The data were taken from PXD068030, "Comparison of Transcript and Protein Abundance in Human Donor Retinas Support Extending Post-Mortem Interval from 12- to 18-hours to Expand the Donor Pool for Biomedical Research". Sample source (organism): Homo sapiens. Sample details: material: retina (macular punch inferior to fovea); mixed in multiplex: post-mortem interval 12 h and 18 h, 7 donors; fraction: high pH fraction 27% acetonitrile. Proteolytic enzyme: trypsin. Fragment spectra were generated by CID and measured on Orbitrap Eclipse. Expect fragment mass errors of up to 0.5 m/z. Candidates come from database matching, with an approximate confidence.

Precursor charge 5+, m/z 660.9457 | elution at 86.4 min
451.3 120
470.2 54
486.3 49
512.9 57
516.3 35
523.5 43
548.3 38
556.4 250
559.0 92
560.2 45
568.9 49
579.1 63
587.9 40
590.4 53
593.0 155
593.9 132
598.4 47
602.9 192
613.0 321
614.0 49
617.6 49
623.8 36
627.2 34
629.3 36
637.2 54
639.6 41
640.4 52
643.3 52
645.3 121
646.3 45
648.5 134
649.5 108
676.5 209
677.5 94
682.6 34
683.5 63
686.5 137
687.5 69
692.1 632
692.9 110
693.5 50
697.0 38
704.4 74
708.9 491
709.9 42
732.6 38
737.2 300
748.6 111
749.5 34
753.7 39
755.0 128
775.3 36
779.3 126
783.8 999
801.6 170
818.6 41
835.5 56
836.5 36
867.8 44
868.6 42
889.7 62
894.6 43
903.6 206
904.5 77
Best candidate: VADALTNAVAHVDDMPNALSALSDLHAHK[TMTpro]
Probability correct: 0.90
Next best: nothing close
Mods: a TMTpro tag on K29 | From protein: Hemoglobin subunit alpha (HBA1, P69905) | Location: 63-91 | Observed mass: 3299.692 Da | Order not fixed by the main ion series: V1-L5, T6-A18, S23-H28
Assignments:
  451.3 y1+
  556.4 y7++
  613.0 y8++
  648.5 y9++
  692.1 y10++
  748.6 y11++
  470.2 b5+
  903.6 b18++